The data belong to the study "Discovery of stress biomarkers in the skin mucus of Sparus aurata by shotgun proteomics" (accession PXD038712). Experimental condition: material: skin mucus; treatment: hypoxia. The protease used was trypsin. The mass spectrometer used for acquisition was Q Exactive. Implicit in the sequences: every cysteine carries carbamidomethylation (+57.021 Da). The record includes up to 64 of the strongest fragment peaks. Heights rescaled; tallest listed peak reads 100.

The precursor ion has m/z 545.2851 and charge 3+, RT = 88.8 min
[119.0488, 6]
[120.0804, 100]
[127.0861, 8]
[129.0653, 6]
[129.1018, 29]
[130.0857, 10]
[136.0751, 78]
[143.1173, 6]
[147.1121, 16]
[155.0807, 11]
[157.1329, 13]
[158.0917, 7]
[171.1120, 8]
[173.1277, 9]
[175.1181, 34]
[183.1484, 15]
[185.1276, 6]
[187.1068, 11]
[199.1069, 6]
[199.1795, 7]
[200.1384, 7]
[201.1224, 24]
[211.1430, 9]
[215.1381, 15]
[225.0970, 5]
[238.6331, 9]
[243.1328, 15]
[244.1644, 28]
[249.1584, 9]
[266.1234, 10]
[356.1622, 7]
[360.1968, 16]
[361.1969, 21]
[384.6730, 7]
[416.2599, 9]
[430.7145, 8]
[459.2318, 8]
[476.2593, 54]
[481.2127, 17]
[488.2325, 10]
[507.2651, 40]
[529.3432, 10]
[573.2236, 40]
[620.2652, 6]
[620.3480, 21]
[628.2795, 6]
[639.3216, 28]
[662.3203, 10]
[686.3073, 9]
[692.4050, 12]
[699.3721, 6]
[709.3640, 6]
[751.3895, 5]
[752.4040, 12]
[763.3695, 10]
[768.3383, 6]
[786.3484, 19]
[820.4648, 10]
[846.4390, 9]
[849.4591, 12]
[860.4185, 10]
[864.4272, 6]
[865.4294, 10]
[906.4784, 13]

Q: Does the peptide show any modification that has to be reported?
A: The answer is no.

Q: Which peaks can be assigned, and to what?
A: 175.12 (y1), 416.26 (y3), 529.34 (y4), 692.41 (y5), 820.46 (y6), 573.22 (b5), 686.31 (b6), 158.09 (y1-NH3), 136.08 (immonium Y)

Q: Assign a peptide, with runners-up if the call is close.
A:
1. RDADDIQQYLLQR (probable, 90%)
Apparently also in the isolation window: AISHLNNNFLFGQR/3 at m/z 544.29, with 185.13 (b2), 360.20 (y3), 507.27 (y4), 620.35 (y5), 864.43 (b8)